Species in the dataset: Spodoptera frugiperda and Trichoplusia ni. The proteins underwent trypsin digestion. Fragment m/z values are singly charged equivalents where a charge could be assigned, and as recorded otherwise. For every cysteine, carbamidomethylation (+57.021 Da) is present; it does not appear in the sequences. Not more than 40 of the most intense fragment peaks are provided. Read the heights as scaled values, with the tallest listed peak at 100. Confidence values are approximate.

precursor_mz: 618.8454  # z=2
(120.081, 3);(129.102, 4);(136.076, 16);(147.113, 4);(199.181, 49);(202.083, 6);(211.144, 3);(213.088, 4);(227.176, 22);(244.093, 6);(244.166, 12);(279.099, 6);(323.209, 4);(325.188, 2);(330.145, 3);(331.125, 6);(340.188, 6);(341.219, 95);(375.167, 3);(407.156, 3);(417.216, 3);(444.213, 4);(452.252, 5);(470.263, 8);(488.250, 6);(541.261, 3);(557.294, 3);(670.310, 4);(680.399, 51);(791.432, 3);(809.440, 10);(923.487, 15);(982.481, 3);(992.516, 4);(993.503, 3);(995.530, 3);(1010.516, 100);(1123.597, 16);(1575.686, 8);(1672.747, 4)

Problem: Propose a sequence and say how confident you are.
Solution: IISNEPIEPPK, probability 99%

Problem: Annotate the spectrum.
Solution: y9 1010.516, y3 341.219, y6 680.399, a2 199.181, b2 227.176, y10 1123.597, y8 923.487, y2 244.166, y7 809.440, y4 470.263, internal SN 202.083, internal EPI 340.188, internal SNE 331.125, internal NE 244.093, y4-H2O 452.252, y1 147.113, y1-H2O 129.102, internal ISNE 444.213, y3-H2O 323.209, b5 557.294, internal PI 211.144, y7-H2O 791.432

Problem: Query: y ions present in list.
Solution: y1, y2, y3, y4, y6, y7, y8, y9 and y10.

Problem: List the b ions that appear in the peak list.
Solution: b2 and b5.

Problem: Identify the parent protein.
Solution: Glycylpeptide N-tetradecanoyltransferase (LOC118279516, A0A2H1WVX7, Spodoptera frugiperda), residues 105 to 115.

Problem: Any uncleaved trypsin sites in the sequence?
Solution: Missed sites: 0.